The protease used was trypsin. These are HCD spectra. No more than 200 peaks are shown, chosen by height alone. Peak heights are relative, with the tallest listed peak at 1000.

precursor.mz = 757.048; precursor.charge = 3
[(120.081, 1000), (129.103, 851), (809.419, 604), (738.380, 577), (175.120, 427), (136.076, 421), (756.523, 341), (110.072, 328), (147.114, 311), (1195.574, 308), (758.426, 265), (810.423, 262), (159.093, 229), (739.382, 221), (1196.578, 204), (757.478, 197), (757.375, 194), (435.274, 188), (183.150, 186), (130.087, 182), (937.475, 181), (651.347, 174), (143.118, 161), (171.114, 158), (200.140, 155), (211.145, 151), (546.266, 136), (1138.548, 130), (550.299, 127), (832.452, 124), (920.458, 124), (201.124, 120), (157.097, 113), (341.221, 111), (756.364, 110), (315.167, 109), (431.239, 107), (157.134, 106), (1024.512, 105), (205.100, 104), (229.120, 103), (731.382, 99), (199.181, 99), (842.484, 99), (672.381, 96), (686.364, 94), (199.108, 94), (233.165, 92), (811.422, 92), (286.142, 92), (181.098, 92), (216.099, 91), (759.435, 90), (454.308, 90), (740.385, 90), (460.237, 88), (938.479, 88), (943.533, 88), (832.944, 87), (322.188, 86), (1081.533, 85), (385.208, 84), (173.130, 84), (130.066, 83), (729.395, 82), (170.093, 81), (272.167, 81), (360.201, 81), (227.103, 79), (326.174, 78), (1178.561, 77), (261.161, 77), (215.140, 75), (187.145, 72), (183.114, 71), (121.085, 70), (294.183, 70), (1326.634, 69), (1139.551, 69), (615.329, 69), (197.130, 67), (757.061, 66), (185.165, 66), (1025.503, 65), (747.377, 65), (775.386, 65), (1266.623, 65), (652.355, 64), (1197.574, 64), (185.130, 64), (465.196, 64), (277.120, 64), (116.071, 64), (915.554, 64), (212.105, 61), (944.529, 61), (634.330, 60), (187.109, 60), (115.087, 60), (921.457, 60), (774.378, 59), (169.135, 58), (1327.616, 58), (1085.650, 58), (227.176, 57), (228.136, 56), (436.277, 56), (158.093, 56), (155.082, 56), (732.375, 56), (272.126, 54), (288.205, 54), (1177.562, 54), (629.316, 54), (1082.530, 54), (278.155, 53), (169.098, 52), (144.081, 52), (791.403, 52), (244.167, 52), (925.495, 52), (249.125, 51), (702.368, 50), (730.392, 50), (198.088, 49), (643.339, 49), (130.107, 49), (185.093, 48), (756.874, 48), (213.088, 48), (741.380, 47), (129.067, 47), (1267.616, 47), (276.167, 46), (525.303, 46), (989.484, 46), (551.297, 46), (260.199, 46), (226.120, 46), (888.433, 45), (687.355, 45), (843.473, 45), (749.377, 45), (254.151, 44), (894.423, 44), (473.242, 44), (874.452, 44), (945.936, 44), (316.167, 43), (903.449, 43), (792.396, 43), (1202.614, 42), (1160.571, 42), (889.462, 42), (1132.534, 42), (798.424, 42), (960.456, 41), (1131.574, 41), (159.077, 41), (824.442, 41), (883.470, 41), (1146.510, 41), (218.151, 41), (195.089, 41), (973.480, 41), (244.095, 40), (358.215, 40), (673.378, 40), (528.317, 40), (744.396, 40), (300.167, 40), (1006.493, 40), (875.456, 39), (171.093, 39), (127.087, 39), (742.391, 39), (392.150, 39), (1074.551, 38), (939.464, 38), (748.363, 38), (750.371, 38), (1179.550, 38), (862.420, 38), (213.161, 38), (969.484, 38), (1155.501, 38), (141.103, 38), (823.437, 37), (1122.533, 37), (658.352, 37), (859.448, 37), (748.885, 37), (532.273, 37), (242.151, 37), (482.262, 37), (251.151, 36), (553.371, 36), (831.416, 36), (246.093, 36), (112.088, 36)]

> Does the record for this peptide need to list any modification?
No.

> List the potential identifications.
- AKDPLFGLTMGGGSQASTDLFR [confident]

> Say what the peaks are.
112.088: immonium R-NH3
120.081: immonium F
121.085: immonium F 13C
143.118: internal-GL-CO
158.093: y1-NH3
159.077: internal-AS
171.114: internal-GL
175.120: y1
183.114: b2-NH3
183.150: internal-PL-CO
185.093: internal-DP-CO
187.145: internal-LT-CO
197.130: internal-LT-H2O
198.088: internal-SQ-H2O
200.140: b2
201.124: internal-DL-CO
211.145: internal-PL
213.088: internal-DP
215.140: internal-LT
216.099: internal-SQ
229.120: internal-DL
233.165: internal-LF-CO
246.093: internal-MGG
254.151: b5-H2O++
261.161: internal-LF
315.167: b3
316.167: b3 13C
322.188: y2
326.174: y5++
358.215: internal-PLF
435.274: y3
436.277: y3 13C
460.237: y8-H2O++
473.242: internal-DPLF
525.303: b5
528.317: internal-PLFGL
550.299: y4
551.297: y4 13C
651.347: y5
652.355: y5 13C
672.381: b6
673.378: b6 13C
729.395: b7
730.392: b7 13C
738.380: y6
739.382: y6 13C
740.385: y6 13C2
791.403: y7-H2O
792.396: y7-NH3
809.419: y7
810.423: y7 13C
811.422: y7 13C2
842.484: b8
920.458: y8-NH3
921.457: y8-NH3 13C
937.475: y8
938.479: y8 13C
943.533: b9
944.529: b9 13C
969.484: y19-NH3++
1006.493: y9-H2O
1024.512: y9
1081.533: y10
1082.530: y10 13C
1138.548: y11
1139.551: y11 13C
1177.562: y12-H2O
1178.561: y12-NH3
1195.574: y12
1196.578: y12 13C
1197.574: y12 13C2

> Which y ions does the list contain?
y1, y2, y3, y4, y5, y6, y7, y8, y9, y10, y11 and y12.